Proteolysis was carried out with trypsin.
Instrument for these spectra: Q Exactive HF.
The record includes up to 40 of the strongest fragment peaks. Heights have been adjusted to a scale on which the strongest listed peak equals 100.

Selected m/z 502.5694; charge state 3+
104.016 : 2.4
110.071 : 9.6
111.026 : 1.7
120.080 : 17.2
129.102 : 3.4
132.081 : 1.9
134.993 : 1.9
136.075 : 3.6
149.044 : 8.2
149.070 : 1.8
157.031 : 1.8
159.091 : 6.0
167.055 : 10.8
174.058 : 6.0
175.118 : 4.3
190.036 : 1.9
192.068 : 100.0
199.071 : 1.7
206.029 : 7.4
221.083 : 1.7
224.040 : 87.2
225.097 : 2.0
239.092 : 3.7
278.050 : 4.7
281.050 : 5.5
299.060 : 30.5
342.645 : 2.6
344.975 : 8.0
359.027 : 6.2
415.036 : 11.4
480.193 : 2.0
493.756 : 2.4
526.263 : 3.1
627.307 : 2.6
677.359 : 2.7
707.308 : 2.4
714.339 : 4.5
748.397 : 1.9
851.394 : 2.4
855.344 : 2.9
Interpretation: WMHSLHSTYTSR
ID confidence: 0.90
Modified residues: none; Elemental formula: C66H96N20O19S; Error: -1.2 ppm; Explained intensity: 9%; Bonds covered: 5 of 11; Residues whose order the peaks leave open: W1-L5, Y9-S11
Fragment annotation: [(110.07, "H immonium"), (136.08, "Y immonium"), (159.09, "W immonium"), (175.12, "y(1)+"), (526.26, "y(4)+"), (627.31, "y(5)+"), (714.34, "y(6)+"), (851.39, "y(7)+")]